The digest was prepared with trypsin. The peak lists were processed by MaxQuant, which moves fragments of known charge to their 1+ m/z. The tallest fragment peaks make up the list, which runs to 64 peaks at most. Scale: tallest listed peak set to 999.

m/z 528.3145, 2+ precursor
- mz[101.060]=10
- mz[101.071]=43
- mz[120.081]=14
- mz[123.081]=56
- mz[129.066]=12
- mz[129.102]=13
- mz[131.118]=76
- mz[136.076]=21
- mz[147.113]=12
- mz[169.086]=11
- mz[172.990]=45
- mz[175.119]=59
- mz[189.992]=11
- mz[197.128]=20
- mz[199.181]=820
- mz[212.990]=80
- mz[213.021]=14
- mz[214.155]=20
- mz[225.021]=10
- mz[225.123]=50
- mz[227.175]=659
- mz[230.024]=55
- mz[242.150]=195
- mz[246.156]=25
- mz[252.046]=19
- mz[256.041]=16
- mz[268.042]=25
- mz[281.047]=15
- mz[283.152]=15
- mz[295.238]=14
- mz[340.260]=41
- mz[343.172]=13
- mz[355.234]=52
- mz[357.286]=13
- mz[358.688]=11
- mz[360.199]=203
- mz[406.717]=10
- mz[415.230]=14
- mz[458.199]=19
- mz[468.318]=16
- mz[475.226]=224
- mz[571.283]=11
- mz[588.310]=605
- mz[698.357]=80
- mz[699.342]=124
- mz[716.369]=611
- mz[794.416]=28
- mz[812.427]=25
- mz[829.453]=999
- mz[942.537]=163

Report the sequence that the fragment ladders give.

The 2+ precursor at m/z 528.3145 corresponds to a neutral mass of 1054.614 Da.

y series, read from the C-terminus, beginning at water plus a proton (19.018):
y1 175.119: +156.101 = R
y2 246.156: +71.037 = A
y3 360.199: +114.043 = N
y(n) 716.369: +356.170 = an unresolved gap
y(n) 829.453: +113.084 = L/I
y(n) 942.537: +113.084 = L/I
Delta mass, final y ion to intact peptide (MH+): 113.08 = L/I

For the b series, read from the N-terminus and start from a proton (1.007):
b2 227.175: +226.168 = a mass that would fit L/I + L/I
b3 340.260: +113.085 = L/I

Putting the steps together: LLL[gap 356.170]NAR. This is not a full sequence. Read L as L or I.

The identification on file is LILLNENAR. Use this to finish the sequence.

- LNE: calculated 356.170, observed 356.170
The whole peptide comes to 1054.613 Da, against 1054.614 measured.

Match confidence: 0.99
Labelled peaks: 829.45 (y7) | 199.18 (a2) | 227.18 (b2) | 716.37 (y6) | 360.20 (y3) | 942.54 (y8) | 699.34 (y6-NH3) | 698.36 (y6-H2O) | 175.12 (y1) | 340.26 (b3) | 246.16 (y2) | 812.43 (y7-NH3) | 415.23 (y7^2+) | 343.17 (y3-NH3) | 358.69 (y6^2+) | 406.72 (y7-NH3^2+)